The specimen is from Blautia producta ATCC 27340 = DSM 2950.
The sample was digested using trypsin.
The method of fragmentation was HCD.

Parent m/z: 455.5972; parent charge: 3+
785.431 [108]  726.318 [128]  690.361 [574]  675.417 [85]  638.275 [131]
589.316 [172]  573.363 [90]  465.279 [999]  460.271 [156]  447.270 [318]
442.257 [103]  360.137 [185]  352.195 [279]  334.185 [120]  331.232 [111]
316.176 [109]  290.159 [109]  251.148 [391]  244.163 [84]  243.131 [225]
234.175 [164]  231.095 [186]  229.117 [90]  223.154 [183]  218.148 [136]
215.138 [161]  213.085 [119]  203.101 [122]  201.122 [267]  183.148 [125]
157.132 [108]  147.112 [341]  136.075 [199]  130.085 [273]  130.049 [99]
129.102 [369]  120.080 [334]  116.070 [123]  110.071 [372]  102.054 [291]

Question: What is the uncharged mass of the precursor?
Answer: The value is 1363.770 Da, the product of (m/z − 1.00728) and 3.

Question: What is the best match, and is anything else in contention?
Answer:
  HITLPLTEELAK - 0.99

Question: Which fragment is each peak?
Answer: y(1) (147.112) | y(2) (218.148) | y(3) (331.232) | y(4) (460.271) | y(5) (589.316) | y(6) (690.361) | b(2) (251.148) | b(3) (352.195) | b(4) (465.279) | b(6) (675.417) | y(1)-H2O (129.102) | y(1)-NH3 (130.085) | y(2)-NH3 (201.122) | y(7)-H2O (785.431) | b(3)-H2O (334.185) | b(4)-H2O (447.270) | a(2) (223.154) | int. TE-CO (203.101) | int. TE-H2O (213.085) | int. IT (215.138) | int. TE (231.095) | int. EL (243.131) | int. TEE (360.137) | immonium E (102.054) | immonium H (110.071)

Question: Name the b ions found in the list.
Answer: b2, b3, b4 and b6.

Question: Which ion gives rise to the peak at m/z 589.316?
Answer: At m/z 589.316: y(5), corresponding to the last 5 residues (EELAK), charge 1+.

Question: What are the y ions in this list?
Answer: y1, y2, y3, y4, y5 and y6.

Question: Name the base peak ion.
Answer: m/z 465.279 is assigned as b(4), that is, the first 4 residues (HITL), charge 1+.